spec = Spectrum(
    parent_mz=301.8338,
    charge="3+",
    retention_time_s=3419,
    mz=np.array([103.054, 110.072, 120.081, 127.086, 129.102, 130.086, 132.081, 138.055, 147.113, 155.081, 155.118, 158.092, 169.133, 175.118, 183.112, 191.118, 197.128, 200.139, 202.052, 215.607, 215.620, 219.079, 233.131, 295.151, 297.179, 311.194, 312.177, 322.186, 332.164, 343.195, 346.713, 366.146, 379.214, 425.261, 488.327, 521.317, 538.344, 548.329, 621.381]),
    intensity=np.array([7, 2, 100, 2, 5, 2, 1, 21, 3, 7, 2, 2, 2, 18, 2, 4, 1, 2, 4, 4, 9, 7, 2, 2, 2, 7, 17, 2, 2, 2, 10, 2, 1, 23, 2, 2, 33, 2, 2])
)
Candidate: FAM[Oxidation]LLHR
Probability: 99%
Modified residues: oxidation on M3
Formula: C41H66N12O9S
Theoretical neutral mass: 902.4796 Da
Precursor mass error: -0.1 ppm
Matched intensity: 70%
Cleavages seen: 5 of 6
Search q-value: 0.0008
Neutral mass: 902.480 Da
Order not shown by the fragments: F1-A2
Interpreted peaks: 110.072: Imm-H, 120.081: Imm-F, 158.092: y1-17, 175.118: y1, 191.118: a2, 219.079: internal AM[Oxidation], 295.151: y2-17, 311.194: y5-64^2, 312.177: y2, 332.164: internal AM[Oxidation]L, 343.195: y5^2, 366.146: b3, 425.261: y3, 521.317: y4-17, 538.344: y4, 621.381: y5-64

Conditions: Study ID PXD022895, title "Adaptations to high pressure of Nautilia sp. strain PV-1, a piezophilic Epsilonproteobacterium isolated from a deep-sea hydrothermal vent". The sample derives from Nautilia sp. PV-1. Sample conditions: strain: PV-1; material: cells; genome: NZ_CP026530. enzyme=trypsin. MS used: Q Exactive HF.